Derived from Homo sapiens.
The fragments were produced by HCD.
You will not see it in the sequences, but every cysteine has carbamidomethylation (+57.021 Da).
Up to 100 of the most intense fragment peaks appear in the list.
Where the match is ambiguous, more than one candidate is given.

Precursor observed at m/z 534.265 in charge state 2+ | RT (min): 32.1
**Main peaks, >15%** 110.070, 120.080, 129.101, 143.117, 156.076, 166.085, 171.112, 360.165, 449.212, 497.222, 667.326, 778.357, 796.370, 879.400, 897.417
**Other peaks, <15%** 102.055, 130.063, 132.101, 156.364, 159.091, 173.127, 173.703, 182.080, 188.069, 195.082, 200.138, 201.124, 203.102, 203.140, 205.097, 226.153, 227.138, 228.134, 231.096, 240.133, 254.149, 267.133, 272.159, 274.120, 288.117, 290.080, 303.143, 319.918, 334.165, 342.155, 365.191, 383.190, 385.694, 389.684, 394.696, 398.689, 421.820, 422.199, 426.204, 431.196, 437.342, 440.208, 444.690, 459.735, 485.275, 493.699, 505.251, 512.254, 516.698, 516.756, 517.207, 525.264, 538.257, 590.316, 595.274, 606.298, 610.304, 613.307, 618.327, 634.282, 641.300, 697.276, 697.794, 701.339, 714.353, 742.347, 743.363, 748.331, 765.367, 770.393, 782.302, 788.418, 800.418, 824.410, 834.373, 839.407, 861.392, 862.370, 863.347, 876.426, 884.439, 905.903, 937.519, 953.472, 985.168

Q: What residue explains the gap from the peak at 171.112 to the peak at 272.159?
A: gap=101.047; residue=threonine (T); residue mass=101.048

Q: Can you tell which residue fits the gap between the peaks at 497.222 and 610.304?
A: Difference 113.082, in line with leucine or isoleucine (L/I) (residue mass 113.084).

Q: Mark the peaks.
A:
* 156.08 = y1
* 303.14 = y2
* 360.17 = y3
* 497.22 = y4
* 610.30 = y5
* 667.33 = y6
* 334.17 = y6²⁺
* 796.37 = y7
* 398.69 = y7²⁺
* 897.42 = y8
* 449.21 = y8²⁺
* 171.11 = b2
* 272.16 = b3
* 342.16 = y3-H2O
* 778.36 = y7-H2O
* 389.68 = y7-H2O²⁺
* 879.40 = y8-H2O
* 254.15 = b3-H2O
* 383.19 = b4-H2O
* 440.21 = b5-H2O
* 143.12 = a2
* 525.26 = prec-H2O²⁺
* 203.10 = int TE-CO
* 205.10 = int GF
* 231.10 = int TE
* 288.12 = int TEG
* 365.19 = int GLHG
* 102.06 = immonium E
* 110.07 = immonium H
* 120.08 = immonium F

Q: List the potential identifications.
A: GLTEGLHGFH (confident)